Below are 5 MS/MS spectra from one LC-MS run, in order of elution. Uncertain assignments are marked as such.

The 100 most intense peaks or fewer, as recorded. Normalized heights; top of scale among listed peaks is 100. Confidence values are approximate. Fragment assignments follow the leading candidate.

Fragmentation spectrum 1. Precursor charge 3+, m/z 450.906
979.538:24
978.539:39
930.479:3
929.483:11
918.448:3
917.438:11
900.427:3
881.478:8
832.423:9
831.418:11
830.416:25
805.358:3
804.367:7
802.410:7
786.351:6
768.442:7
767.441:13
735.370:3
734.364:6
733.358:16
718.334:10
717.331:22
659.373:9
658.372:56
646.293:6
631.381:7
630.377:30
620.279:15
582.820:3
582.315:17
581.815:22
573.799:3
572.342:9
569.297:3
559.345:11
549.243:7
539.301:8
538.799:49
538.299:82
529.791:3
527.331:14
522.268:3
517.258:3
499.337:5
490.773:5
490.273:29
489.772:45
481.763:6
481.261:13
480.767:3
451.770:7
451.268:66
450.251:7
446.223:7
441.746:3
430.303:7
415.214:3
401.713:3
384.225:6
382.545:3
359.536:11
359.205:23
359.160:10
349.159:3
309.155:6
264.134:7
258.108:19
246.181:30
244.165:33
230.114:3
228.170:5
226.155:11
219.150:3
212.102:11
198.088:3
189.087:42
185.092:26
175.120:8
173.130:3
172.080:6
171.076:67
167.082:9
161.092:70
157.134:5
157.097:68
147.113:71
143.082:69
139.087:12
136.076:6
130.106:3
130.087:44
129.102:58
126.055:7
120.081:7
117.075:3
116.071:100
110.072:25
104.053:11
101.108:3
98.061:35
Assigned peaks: nothing assigned
Likeliest peptide: unidentified

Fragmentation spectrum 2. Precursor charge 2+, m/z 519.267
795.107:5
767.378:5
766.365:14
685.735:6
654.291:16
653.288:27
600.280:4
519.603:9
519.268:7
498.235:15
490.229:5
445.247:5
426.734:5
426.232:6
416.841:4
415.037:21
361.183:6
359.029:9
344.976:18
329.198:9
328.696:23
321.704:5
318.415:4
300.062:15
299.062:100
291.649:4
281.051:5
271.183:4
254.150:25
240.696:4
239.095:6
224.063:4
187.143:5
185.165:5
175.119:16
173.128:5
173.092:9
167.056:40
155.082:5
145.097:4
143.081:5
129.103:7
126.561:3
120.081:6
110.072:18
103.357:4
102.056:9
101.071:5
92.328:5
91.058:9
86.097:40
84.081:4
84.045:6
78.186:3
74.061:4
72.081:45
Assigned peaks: nothing assigned
Likeliest peptide: no reliable match

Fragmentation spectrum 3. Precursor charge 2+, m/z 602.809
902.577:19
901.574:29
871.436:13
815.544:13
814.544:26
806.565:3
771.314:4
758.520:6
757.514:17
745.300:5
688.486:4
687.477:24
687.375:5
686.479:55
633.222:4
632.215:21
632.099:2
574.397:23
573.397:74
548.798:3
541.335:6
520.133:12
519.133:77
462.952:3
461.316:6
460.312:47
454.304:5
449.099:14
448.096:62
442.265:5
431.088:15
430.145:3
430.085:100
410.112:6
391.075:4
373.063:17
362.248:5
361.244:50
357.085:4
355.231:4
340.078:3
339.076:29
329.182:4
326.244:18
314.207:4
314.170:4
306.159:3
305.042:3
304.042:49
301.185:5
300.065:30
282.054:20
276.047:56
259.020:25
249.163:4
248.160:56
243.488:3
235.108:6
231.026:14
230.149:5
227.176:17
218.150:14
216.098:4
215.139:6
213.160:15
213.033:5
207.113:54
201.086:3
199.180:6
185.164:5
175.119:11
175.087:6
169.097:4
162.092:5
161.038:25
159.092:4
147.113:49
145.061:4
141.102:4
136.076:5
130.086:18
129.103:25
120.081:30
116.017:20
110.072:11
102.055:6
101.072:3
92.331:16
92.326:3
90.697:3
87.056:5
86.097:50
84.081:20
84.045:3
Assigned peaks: nothing assigned
Likeliest peptide: none found

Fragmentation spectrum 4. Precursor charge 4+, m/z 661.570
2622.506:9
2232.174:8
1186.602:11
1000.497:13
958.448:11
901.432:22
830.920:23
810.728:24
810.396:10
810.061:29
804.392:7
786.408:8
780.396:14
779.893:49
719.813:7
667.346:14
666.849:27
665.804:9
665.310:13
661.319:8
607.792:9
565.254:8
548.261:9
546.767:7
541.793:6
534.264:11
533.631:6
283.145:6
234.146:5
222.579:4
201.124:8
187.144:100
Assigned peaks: nothing assigned
Likeliest peptide: unassigned

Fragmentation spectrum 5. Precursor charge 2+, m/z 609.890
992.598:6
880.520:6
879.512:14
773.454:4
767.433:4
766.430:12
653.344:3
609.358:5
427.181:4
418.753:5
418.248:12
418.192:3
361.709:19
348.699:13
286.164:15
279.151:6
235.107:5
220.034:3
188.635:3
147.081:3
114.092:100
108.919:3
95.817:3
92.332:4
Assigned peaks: nothing assigned
Likeliest peptide: no reliable match

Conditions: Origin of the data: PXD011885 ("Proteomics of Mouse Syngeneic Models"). Sample species: Mus musculus. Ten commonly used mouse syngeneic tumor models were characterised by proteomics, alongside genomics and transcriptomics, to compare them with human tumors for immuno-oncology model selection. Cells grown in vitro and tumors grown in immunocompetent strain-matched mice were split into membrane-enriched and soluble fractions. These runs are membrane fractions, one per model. Sample conditions: strain: LLCsr; tumor type: lung cancer; extract: membrane-enriched fraction. Protease used: trypsin. Spectra were recorded on Q Exactive using HCD fragmentation.